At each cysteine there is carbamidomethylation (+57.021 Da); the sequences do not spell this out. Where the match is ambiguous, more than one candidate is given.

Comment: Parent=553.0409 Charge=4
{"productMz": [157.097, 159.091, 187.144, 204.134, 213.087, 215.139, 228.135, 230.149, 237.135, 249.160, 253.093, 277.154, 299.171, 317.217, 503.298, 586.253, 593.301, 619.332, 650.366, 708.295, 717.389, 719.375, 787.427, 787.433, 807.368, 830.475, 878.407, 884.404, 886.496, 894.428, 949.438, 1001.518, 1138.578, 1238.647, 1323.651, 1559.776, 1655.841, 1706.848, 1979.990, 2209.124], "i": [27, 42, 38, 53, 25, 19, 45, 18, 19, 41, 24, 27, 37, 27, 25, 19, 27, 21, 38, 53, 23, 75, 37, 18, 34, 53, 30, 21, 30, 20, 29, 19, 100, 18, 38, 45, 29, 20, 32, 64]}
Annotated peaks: 159.091 [Imm-W], 204.134 [y2], 230.149 [b2], 237.135 [int. VH], 253.093 [int. HD], 317.217 [y3], 503.298 [y4], 619.332 [y10^2], 650.366 [y5], 787.427 [y6], 886.496 [y7], 1001.518 [y8], 1138.578 [y9], 1323.651 [b11], 1559.776 [b13], 1706.848 [b14], 1979.990 [y16], 2209.124 [parent]
Proposed peptides:
* TKKENEELVHDVHFWIGK, 0.99
Monoisotopic mass: 2208.1328 Da
Intensity explained: 48%
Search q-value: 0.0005
Protein: Gelsolin-like domain-containing protein (NEMVEDRAFT_v1g243391, A7S7K4)
Residues: 80-97
Organism: Nematostella vectensis
Precursor neutral mass: 2208.134 Da
Residues whose order the peaks leave open: T1-K2, K3-L8, G17-K18

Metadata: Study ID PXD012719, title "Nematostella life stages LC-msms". Origin (species): Nematostella vectensis. Protease used: trypsin. The experiment used Q Exactive as its mass spectrometer. Fragments with a clear isotope pattern were recalculated as singly charged ions.